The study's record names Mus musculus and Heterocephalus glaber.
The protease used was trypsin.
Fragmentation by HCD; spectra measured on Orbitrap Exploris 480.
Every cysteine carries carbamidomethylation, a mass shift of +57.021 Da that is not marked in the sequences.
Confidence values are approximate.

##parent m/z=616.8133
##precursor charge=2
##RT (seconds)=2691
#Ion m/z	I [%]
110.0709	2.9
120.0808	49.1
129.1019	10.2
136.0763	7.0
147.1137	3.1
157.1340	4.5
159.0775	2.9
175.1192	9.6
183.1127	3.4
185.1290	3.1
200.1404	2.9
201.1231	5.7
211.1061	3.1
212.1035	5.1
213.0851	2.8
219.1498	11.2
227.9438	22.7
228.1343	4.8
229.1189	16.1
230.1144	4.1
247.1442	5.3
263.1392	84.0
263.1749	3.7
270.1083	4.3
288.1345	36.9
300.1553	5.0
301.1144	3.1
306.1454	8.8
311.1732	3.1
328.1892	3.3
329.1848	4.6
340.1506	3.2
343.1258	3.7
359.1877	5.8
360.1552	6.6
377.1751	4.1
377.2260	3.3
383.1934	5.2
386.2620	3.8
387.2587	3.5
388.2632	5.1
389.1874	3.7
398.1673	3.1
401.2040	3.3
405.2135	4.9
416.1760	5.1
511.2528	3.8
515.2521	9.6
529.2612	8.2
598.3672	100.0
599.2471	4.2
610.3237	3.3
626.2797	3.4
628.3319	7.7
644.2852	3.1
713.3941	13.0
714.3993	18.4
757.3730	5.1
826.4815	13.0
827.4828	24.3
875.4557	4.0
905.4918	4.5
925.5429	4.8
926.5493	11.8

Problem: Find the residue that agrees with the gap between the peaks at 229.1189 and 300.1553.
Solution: It works out to 71.0364, which fits alanine (A) (residue mass 71.0371).

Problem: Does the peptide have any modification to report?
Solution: No modifications to list.

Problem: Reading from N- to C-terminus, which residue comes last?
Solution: F, phenylalanine.

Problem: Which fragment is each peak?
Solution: y2 = 263.1392, imm. F = 120.0808, b2 = 229.1189, b5 = 529.2612, b6 = 628.3319, y3-NH3 = 360.1552, a2 = 201.1231, b4-H2O = 383.1934, b7 = 757.3730, internal DATQ = 416.1760, b3 = 300.1553, internal TQV = 329.1848, b5-H2O = 511.2528, b6-H2O = 610.3237, b4 = 401.2040, internal VEV = 328.1892, internal VNP = 311.1732, b2-H2O = 211.1061

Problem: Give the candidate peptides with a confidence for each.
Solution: IDATQVEVNPF, 99%

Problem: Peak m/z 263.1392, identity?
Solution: m/z 263.1392 is y2: the last 2 residues (PF), charge 1+.

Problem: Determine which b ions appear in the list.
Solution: b2, b3, b4, b5, b6 and b7.

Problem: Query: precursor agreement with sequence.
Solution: Calculation gives m/z 616.8115, hence an error of +2.9 ppm.